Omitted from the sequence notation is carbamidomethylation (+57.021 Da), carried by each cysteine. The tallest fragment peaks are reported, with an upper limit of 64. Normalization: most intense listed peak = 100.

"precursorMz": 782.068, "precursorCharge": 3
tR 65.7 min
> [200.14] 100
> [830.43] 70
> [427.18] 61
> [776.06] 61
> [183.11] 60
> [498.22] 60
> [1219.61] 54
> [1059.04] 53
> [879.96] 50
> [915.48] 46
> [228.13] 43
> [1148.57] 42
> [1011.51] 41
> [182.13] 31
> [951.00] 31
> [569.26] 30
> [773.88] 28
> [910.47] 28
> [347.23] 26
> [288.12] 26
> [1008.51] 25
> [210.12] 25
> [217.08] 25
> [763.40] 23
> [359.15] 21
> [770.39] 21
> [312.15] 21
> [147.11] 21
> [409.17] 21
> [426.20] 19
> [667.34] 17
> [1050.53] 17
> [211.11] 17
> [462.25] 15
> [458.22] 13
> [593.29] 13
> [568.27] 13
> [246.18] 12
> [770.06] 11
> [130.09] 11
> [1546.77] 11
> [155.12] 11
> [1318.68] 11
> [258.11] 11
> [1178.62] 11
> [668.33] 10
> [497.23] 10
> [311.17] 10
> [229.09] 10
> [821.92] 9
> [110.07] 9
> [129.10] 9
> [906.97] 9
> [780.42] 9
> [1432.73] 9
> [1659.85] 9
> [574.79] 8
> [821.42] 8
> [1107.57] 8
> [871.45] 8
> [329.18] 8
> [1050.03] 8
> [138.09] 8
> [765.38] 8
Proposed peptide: QVTDAAVLNNVAHTFGLMDTVK
Est. probability: 99%
Modifications: none
Source protein: Glucocorticoid modulatory element-binding protein 1 (GMEB1, Q9Y692)
Peak annotations:
> [200.14] 100 = a(2)
> [830.43] 70 = y(15)^2+
> [427.18] 61 = b(4)-NH3
> [776.06] 61 = prec-H2O^3+
> [183.11] 60 = n/a
> [498.22] 60 = b(5)-NH3
> [1219.61] 54 = y(11)
> [1059.04] 53 = y(20)^2+
> [879.96] 50 = y(16)^2+
> [915.48] 46 = y(17)^2+
> [228.13] 43 = b(2)
> [1148.57] 42 = y(10)
> [1011.51] 41 = y(9)
> [182.13] 31 = n/a
> [951.00] 31 = y(18)^2+
> [569.26] 30 = b(6)-NH3
> [773.88] 28 = y(14)^2+
> [910.47] 28 = y(8)
> [347.23] 26 = y(3)
> [288.12] 26 = int(TDA)
> [1008.51] 25 = y(19)^2+
> [210.12] 25 = b(2)-H2O
> [217.08] 25 = int(TD)
> [763.40] 23 = y(7)
> [359.15] 21 = int(TDAA)
> [770.39] 21 = n/a
> [312.15] 21 = b(3)-NH3
> [147.11] 21 = y(1)
> [409.17] 21 = n/a
> [426.20] 19 = b(4)-H2O
> [667.34] 17 = n/a
> [1050.53] 17 = y(20)-NH3^2+
> [211.11] 17 = b(2)-NH3
> [462.25] 15 = y(4)
> [458.22] 13 = n/a
> [593.29] 13 = y(5)
> [568.27] 13 = b(6)-H2O
> [246.18] 12 = y(2)
> [770.06] 11 = n/a
> [130.09] 11 = y(1)-NH3
> [1546.77] 11 = y(14)
> [155.12] 11 = n/a
> [1318.68] 11 = y(12)
> [258.11] 11 = int(DAA)
> [1178.62] 11 = b(12)-H2O
> [668.33] 10 = n/a
> [497.23] 10 = b(5)-H2O
> [311.17] 10 = b(3)-H2O
> [229.09] 10 = int(NN)
> [821.92] 9 = y(15)-NH3^2+
> [110.07] 9 = H immonium
> [129.10] 9 = y(1)-H2O
> [906.97] 9 = y(17)-NH3^2+
> [780.42] 9 = b(8)-H2O
> [1432.73] 9 = y(13)
> [1659.85] 9 = y(15)
> [574.79] 8 = y(10)^2+
> [821.42] 8 = y(15)-H2O^2+
> [1107.57] 8 = b(11)-H2O
> [871.45] 8 = y(16)-NH3^2+
> [329.18] 8 = b(3)
> [1050.03] 8 = n/a
> [138.09] 8 = n/a
> [765.38] 8 = n/a

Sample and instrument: The origin of the sample is Homo sapiens. Precursor fragmentation: HCD.